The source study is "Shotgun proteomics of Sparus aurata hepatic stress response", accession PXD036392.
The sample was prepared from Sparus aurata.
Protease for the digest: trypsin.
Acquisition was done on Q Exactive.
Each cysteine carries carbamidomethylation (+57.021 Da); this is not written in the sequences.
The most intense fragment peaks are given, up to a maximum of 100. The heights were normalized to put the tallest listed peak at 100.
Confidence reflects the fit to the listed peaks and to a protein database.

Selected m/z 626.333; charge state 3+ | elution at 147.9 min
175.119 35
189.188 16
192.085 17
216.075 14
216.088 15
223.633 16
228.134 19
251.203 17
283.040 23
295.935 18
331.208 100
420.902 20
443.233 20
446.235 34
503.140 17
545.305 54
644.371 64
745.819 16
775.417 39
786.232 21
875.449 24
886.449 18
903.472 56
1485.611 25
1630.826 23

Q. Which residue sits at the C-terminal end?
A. R = arginine.

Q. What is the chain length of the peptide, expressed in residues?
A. 17 residues in total.

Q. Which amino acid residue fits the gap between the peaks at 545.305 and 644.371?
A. The difference is 99.066, which corresponds to valine (V), residue mass 99.068.

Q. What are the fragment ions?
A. 331.208 (y3), 644.371 (y6), 903.472 (y8), 545.305 (y5), 775.417 (y7), 175.119 (y1), 446.235 (y4), 875.449 (b8), 443.233 (y8-H2O²⁺), 228.134 (internal VQ), 886.449 (y8-NH3)

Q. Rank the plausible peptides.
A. LGFSEVELVQMVVDGVR
Confidence: 0.99

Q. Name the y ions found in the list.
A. y1, y3, y4, y5, y6, y7 and y8.

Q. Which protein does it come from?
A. creatine kinase (CKB, A0A671XBF3), residues 348 to 364.